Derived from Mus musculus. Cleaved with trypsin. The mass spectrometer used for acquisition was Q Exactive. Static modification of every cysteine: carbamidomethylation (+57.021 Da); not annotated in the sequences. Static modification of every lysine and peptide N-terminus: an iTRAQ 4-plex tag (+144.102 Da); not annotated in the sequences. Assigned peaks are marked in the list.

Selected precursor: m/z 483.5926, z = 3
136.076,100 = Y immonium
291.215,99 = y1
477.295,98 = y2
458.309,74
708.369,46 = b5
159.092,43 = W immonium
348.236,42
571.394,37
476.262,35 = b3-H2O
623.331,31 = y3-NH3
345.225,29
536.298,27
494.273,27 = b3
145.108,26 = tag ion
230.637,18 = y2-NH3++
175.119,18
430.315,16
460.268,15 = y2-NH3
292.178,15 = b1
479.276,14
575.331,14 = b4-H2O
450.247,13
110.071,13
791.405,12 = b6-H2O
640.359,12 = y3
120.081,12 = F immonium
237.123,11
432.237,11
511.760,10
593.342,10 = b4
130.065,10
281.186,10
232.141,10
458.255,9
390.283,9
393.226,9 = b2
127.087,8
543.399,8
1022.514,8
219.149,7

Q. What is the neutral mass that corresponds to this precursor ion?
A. 1447.756 Da, from (m/z − 1.00728) × 3.

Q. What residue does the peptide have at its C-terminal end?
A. Lysine [K].

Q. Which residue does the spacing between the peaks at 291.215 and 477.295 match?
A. A difference of 186.080 is observed; it matches tryptophan (W), residue mass 186.079.

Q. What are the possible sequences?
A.
* FTTVDTYWK: high, 99%

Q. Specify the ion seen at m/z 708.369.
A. The peak at m/z 708.369 comes from b5, that is, the first 5 residues (FTTVD), charge 1+.

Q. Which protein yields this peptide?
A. Dynein axonemal heavy chain 3 (Dnah3, Q8BW94), residues 1080 to 1088.

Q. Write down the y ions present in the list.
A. y1, y2 and y3.

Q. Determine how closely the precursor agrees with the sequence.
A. The theoretical value, m/z 483.5936, yields a relative error of -2.2 ppm.